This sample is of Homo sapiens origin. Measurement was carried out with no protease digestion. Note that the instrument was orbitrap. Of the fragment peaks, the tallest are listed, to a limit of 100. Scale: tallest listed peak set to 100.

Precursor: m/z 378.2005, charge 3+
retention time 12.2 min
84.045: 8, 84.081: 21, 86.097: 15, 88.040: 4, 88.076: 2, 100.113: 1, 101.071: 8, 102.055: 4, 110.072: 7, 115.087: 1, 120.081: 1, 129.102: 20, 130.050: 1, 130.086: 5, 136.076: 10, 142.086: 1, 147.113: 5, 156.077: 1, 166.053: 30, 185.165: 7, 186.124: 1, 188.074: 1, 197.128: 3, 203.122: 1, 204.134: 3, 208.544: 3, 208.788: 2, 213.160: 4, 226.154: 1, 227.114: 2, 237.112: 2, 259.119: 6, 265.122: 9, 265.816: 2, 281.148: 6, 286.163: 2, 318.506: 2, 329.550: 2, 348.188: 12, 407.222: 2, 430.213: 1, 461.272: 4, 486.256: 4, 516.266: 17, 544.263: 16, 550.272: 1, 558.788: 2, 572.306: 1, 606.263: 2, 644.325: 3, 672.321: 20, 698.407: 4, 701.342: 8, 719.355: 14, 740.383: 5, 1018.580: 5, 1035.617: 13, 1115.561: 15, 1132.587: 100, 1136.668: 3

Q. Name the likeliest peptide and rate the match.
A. SRYHQIGSGK
Est. probability: 99%
Not ruled out: none close

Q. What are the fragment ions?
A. precursor+ = 1132.587; Imm-K-NH3 = 84.081; y1-H2O+ = 129.102; b5+ = 672.321; a4+ = 516.266; b4+ = 544.263; Imm-L/I = 86.097; y4+ = 348.188; Imm-Y = 136.076; Imm-Q-NH3 = 84.045; Imm-Q = 101.071; Imm-H = 110.072; y1-NH3+ = 130.086; y1+ = 147.113; y5+ = 461.272; a5+ = 644.325; y2+ = 204.134; y6-H2O++ = 286.163; b2-NH3+ = 227.114; y2-H2O+ = 186.124; y6-NH3+ = 572.306

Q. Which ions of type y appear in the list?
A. y1, y2, y4 and y5.

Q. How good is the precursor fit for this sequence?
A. From the calculated m/z, 378.2001, an error of +1.0 ppm follows.